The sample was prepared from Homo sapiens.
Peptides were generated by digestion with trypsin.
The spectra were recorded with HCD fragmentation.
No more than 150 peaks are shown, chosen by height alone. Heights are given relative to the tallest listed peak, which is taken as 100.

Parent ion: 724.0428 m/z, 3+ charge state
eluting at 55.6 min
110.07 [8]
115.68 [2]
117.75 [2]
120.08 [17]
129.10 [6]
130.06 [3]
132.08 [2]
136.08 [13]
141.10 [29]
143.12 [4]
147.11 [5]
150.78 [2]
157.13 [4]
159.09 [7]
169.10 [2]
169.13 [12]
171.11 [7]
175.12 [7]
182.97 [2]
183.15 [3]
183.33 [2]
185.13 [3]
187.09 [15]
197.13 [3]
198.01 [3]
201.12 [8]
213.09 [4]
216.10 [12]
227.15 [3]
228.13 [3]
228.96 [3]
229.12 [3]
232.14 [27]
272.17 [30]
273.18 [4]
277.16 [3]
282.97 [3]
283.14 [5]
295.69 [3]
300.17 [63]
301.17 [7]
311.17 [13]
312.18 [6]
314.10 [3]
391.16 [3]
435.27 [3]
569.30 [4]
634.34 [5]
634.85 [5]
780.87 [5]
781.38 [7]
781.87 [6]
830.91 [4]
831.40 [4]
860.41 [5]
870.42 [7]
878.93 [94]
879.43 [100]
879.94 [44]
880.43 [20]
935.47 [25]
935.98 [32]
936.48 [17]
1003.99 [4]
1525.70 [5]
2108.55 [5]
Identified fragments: y1 (175.12); y2 (232.14); y13(2+) (780.87); y15(2+) (878.93); y16(2+) (935.47); b2 (300.17); y15-NH3(2+) (870.42); a2 (272.17); internal PV-CO (169.13); internal PV (197.13); internal DL-CO (201.12); internal NL (228.13); internal DL (229.12); internal PVN (311.17); immonium W (159.09); a2 M+1 (273.18); b2 M+1 (301.17); internal PVN M+1 (312.18); y13(2+) M+1 (781.38); y13(2+) M+2 (781.87); y15(2+) M+1 (879.43); y15(2+) M+2 (879.94); y15(2+) M+3 (880.43); y16(2+) M+1 (935.98); y16(2+) M+2 (936.48)
Peptide: LWLPVNLTWADLEDRDGR selected as M+1, probable, 90%
PTMs: none | Molecular formula: C98H149N27O29 | Backbone bonds with an ion: 5 of 17 | Protein's organism: Homo sapiens | Observed mass: 2169.107 Da (M+1 peak) | Residues whose order the peaks leave open: L1-W2, P4-V5, N6-D16